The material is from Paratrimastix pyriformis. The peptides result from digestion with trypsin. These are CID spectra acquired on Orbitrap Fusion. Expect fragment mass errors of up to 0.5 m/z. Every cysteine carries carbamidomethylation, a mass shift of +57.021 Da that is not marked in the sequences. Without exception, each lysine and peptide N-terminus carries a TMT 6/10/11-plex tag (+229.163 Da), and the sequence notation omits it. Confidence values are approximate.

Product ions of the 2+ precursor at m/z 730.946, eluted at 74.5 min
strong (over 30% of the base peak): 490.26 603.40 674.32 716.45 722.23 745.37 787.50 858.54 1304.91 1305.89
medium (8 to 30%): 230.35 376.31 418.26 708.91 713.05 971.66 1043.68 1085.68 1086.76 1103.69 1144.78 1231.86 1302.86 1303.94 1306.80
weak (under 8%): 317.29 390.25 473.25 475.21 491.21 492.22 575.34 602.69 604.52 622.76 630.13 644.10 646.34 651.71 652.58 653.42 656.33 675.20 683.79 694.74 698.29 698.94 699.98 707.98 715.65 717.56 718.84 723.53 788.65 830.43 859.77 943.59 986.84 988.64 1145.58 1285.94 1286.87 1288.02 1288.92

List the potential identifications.
STGQAALLNK
Confidence: high, 99%

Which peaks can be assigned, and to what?
ion	m/z
y1	376.31
y2	490.26
y3	603.40
y4	716.45
y5	787.50
y6	858.54
y8	1043.68
y9	1144.78
b1	317.29
b2	418.26
b3	475.21
b5	674.32
b6	745.37
b8	971.66
b9	1085.68
y2-NH3	473.25
b5-H2O	656.33
a2	390.25
a4	575.34
a5	646.34
a8	943.59
parent-H2O²⁺	722.23
y2+i	491.21
y3+i	604.52
b5+i	675.20
y4+i	717.56
y5+i	788.65
b9+i	1086.76